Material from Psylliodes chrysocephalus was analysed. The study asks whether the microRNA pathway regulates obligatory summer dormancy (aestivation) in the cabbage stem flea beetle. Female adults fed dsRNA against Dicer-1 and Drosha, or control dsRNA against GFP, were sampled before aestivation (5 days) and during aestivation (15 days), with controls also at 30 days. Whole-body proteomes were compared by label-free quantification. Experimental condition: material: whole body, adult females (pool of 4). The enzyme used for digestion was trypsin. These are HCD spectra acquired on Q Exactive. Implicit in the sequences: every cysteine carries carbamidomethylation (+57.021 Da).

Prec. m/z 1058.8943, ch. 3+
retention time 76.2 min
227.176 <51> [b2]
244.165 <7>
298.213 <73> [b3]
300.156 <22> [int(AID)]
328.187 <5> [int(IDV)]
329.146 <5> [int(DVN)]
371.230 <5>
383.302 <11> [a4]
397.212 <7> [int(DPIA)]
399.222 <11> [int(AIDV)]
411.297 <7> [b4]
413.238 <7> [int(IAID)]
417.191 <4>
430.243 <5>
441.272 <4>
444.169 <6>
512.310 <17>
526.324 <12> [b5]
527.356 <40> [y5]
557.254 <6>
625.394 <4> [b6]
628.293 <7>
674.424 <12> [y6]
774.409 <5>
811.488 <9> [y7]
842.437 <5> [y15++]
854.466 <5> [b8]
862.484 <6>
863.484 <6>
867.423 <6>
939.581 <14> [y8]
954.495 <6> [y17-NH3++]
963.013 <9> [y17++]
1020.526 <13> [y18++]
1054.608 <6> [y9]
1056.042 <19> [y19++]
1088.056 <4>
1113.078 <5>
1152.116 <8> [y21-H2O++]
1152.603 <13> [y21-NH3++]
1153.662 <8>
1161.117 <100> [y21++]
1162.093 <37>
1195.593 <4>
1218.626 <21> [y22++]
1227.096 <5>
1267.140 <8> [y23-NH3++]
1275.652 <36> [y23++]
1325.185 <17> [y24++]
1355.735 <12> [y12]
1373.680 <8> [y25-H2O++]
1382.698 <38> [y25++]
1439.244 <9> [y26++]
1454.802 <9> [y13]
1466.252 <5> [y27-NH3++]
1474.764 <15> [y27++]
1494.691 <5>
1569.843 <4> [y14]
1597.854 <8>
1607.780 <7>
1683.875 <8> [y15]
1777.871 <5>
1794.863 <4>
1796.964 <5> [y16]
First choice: LIAIDVNDPIADQLNDVSDVDKHFPGLLK (almost certain)
Modifications: none
Molecular formula: C142H228N36O46
Calculated mass: 3173.6608 Da
Precursor mass error: +0.1 ppm
Bond coverage: 20 of 28
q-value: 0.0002
Protein: Inorganic pyrophosphatase (PSYICH_LOCUS2874, A0A9P0CF18)
Position in protein: 208-236
Residues the ladder does not order: P9-I10, S18-V20, P25-K29